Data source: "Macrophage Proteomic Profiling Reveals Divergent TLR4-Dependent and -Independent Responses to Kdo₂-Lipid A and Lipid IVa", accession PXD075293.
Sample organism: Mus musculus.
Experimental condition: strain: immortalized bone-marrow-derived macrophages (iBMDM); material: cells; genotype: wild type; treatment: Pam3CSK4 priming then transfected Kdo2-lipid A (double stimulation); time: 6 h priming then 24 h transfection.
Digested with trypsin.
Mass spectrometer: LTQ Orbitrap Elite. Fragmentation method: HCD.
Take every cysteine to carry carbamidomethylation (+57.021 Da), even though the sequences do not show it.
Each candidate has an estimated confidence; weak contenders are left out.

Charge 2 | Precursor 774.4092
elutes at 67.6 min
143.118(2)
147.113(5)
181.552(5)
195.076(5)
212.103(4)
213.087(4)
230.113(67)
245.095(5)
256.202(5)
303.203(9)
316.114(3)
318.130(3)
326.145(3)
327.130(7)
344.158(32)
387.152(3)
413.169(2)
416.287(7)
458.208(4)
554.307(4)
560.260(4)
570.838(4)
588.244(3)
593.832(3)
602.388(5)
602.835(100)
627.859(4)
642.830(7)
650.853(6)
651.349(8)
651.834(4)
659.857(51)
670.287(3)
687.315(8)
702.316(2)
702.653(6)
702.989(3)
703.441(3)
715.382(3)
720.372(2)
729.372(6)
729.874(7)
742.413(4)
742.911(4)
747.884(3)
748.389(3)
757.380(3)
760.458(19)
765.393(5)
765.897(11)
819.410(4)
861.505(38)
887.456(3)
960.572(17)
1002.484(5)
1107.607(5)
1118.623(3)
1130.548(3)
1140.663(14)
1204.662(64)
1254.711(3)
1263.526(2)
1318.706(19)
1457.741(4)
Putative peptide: TQNPM(ox)VTGTSVLGVK
How sure: almost certain
Modified residues: oxidation on M5
Molecular formula: C65H114N18O23S
Monoisotopic mass: 1546.8025 Da
Precursor mass error: +0.9 ppm
Share of listed intensity explained: 83%
Bond coverage: 11 of 14
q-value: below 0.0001
Source protein: Proteasome subunit beta type-4 (Psmb4, P99026)
Measured neutral mass: 1546.804 Da
Assignments: y12++ at 602.835; b2 at 230.113; y12 at 1204.662; y13++ at 659.857; y9 at 861.505; b3 at 344.158; y8 at 760.458; y13 at 1318.706; y10 at 960.572; y12-CH4SO at 1140.663; p-NH3++ at 765.897; y3 at 303.203; b6 at 687.315; y13-NH3++ at 651.349; b3-NH3 at 327.130; y4 at 416.287; y13-H2O++ at 650.853; internal PM(ox) at 245.095; y1 at 147.113; y11 at 1107.607; y6 at 602.388; y13-CH4SO++ at 627.859; p-CH4SO++ iso1 at 742.911; y12-CH4SO++ at 570.838; p-CH4SO++ at 742.413; internal NPM(ox)V at 458.208; b2-NH3 at 213.087; b2-H2O at 212.103; y11++ at 554.307; b5 at 588.244; y7 at 703.441; y13-CH4SO at 1254.711; b3-H2O at 326.145; y12-H2O++ at 593.832; b6-NH3 at 670.287